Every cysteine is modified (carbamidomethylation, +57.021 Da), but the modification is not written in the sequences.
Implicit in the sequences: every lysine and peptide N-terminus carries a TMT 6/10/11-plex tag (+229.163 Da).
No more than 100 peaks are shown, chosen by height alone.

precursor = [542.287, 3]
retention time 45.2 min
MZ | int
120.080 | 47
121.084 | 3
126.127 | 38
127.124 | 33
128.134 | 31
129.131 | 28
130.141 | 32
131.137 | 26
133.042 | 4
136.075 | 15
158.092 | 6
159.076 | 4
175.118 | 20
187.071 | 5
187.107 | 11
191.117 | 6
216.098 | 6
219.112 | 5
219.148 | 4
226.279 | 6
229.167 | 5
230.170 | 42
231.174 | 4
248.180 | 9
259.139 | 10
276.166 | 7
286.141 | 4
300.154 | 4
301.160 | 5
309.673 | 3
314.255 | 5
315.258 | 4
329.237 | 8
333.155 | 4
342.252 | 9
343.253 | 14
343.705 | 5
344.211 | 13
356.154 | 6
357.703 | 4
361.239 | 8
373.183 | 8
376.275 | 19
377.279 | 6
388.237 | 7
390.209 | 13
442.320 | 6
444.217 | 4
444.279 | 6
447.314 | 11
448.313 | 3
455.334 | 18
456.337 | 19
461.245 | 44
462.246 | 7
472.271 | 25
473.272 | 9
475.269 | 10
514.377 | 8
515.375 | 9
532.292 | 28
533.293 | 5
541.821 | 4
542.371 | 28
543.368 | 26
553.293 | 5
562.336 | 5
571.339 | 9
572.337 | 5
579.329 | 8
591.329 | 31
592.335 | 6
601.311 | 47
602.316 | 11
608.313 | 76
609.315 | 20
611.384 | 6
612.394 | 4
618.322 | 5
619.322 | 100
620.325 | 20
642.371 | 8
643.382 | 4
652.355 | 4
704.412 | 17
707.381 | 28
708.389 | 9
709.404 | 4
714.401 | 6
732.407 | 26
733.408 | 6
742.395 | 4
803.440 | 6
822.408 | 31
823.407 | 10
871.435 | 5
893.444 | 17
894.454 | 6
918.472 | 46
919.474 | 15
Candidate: GTSGSLADVFANTR (0.99)
Formula: C66[13C]4H114N19[15N]O24
Calculated monoisotopic mass: 1623.8419 Da
Matched intensity: 71%
Bonds covered: 12 of 13
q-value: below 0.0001
Source protein: Disco-interacting protein 2 homolog B (DIP2B, Q9P265)
Location: 199-212
Protein's organism: Homo sapiens
Measured neutral mass: 1623.839 Da
Peak labels: imm F (120.08), imm F iso1 (121.08), reporter (126.13), reporter (127.12), reporter (128.13), reporter (129.13), reporter (130.14), reporter (131.14), y1-NH3 (158.09), int AD-CO (159.08), y1 (175.12), int AD (187.07), int FA-CO (191.12), int NT (216.10), int FA (219.11), whole tag (230.17), whole tag iso1 (231.17), y2-NH3 (259.14), y2 (276.17), int ADV (286.14), int LAD (300.15), int FAN (333.16), y3-NH3 (373.18), b2 (388.24), y3 (390.21), y4-NH3 (444.22), y4 (461.25), y4 iso1 (462.25), b3 (475.27), b4 (532.29), b4 iso1 (533.29), a5 (591.33), a5 iso1 (592.34), b5-H2O (601.31), b5-H2O iso1 (602.32), y5 (608.31), y5 iso1 (609.32), b5 (619.32), b5 iso1 (620.33), a6 (704.41), y6 (707.38), y6 iso1 (708.39), b6-H2O (714.40), b6 (732.41), b6 iso1 (733.41), b7 (803.44), y7 (822.41), y7 iso1 (823.41), y8 (893.44), y8 iso1 (894.45), b8 (918.47), b8 iso1 (919.47)

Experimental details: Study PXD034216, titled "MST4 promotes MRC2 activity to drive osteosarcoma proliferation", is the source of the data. The sample is from Homo sapiens. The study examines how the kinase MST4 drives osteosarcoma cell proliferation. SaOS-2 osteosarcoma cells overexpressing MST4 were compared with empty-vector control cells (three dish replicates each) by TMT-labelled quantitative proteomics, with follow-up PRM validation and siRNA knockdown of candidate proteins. The protease used was trypsin. The fragmentation method was HCD, and the measurements were made on Orbitrap Fusion.